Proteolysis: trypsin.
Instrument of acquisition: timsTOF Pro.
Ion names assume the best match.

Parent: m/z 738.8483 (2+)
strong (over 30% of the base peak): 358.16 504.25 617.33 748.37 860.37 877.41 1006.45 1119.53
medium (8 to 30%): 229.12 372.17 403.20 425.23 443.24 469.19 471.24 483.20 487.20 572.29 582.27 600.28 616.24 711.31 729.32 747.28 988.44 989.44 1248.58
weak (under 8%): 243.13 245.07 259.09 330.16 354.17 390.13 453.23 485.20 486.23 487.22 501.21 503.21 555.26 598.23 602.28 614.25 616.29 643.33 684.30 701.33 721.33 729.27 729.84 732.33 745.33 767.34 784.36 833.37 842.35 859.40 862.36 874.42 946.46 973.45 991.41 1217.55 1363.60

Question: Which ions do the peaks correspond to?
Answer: [(229.12, "b2"), (243.13, "int EL"), (245.07, "int DE"), (259.09, "int EE"), (330.16, "a3"), (354.17, "int ELE-H2O"), (358.16, "b3"), (372.17, "int ELE"), (390.13, "int EEM"), (403.20, "y3"), (443.24, "a4"), (453.23, "b4-H2O"), (471.24, "b4"), (486.23, "y4-H2O"), (487.20, "int DELE"), (487.22, "y4-NH3"), (501.21, "int ELEE"), (503.21, "int LEEM"), (504.25, "y4"), (572.29, "a5"), (582.27, "b5-H2O"), (600.28, "b5"), (617.33, "y5"), (701.33, "a6"), (711.31, "b6-H2O"), (729.32, "b6"), (729.84, "precursor-H2O 2+"), (748.37, "y6"), (842.35, "b7-H2O"), (859.40, "y7-H2O"), (877.41, "y7"), (973.45, "b8"), (988.44, "y8-H2O"), (989.44, "y8-H2O 13C"), (1006.45, "y8"), (1119.53, "y9"), (1248.58, "y10"), (1363.60, "y11")]

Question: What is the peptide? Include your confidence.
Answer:
- LDELEEMLTNNR - 99%

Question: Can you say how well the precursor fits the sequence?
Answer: -7.1 ppm, based on a calculated m/z of 738.8536.